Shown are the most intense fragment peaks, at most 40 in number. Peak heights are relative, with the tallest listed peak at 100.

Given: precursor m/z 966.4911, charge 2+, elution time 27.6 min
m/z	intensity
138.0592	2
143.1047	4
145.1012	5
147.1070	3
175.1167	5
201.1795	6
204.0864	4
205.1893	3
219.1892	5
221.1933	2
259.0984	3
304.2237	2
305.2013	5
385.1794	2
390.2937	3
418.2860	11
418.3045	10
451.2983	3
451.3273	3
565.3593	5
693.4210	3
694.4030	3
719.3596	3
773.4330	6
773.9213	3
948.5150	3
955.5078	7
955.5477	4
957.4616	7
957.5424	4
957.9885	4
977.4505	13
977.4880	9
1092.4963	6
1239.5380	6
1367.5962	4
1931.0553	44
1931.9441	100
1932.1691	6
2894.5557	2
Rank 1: [iTRAQ8plex]-IFQFN[Deamidated]GSNSSIQER
Probability: 0.99
Also possible: -
Molecular formula: C77[13C]7H130N23[15N]O28; Monoisotopic mass: 1930.9692 Da; Matched intensity: 56%; Backbone bonds with an ion: 7 of 13; Protein: HP domain-containing protein (Ahy_A04g020442, A0A445DHP5); Location: 172-185; Organism: Arachis hypogaea
What each peak is:
138.0592	2	unknown
143.1047	4	unknown
145.1012	5	unknown
147.1070	3	unknown
175.1167	5	y1
201.1795	6	unknown
204.0864	4	unknown
205.1893	3	unknown
219.1892	5	unknown
221.1933	2	unknown
259.0984	3	int. GSN
304.2237	2	unknown
305.2013	5	unknown
385.1794	2	unknown
390.2937	3	a1
418.2860	11	b1
418.3045	10	unknown
451.2983	3	unknown
451.3273	3	unknown
565.3593	5	b2
693.4210	3	b3
694.4030	3	unknown
719.3596	3	y6
773.4330	6	unknown
773.9213	3	unknown
948.5150	3	unknown
955.5078	7	b5
955.5477	4	unknown
957.4616	7	precursor-H2O(2+)
957.5424	4	unknown
957.9885	4	precursor-NH3(2+)
977.4505	13	y9
977.4880	9	unknown
1092.4963	6	y10
1239.5380	6	y11
1367.5962	4	y12
1931.0553	44	unknown
1931.9441	100	precursor
1932.1691	6	unknown
2894.5557	2	unknown

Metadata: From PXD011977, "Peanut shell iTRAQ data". Sample species: Arachis hypogaea. Proteins were proteolysed with trypsin. For these measurements the instrument was TripleTOF 5600.